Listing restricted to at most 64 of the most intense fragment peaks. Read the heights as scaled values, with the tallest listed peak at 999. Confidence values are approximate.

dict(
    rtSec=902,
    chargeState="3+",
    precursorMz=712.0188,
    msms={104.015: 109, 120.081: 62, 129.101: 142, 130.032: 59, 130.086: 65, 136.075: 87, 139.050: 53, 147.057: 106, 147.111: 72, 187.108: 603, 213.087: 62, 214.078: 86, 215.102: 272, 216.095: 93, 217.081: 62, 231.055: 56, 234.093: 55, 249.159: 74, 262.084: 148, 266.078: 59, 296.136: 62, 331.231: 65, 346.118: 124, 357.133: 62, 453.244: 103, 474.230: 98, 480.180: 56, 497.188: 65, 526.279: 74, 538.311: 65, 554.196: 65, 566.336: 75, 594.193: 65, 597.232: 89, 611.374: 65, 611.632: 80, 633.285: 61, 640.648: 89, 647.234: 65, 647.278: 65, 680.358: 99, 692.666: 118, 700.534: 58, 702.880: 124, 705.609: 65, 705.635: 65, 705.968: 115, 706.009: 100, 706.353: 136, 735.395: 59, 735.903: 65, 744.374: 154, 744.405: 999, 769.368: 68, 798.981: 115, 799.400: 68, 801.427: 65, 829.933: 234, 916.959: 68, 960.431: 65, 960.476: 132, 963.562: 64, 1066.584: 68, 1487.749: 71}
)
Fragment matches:
- 129.101: y1-H2O+
- 130.086: y1-NH3+
- 147.111: y1+
- 187.108: a2+
- 215.102: b2+
- 234.093: int(SC[Propionamide]-CO)
- 262.084: int(SC[Propionamide])
- 346.118: int(C[Propionamide]GN)
- 526.279: y4+
- 640.648: y17+++
- 647.234: b6+
- 706.009: precursor-H2O+++
- 706.353: precursor-NH3+++
- 735.395: y13-H2O++
- 735.903: y13-H2O++ isotope
- 744.405: y13++
- 801.427: y14++
- 829.933: y15++
- 916.959: y16++
- 960.476: y17++
- 1066.584: y9+
Ranked matches:
* DVSC[Propionamide]GNPPQVENAIIHNQK (low)

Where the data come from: Protease: trypsin. Fragmentation used: HCD.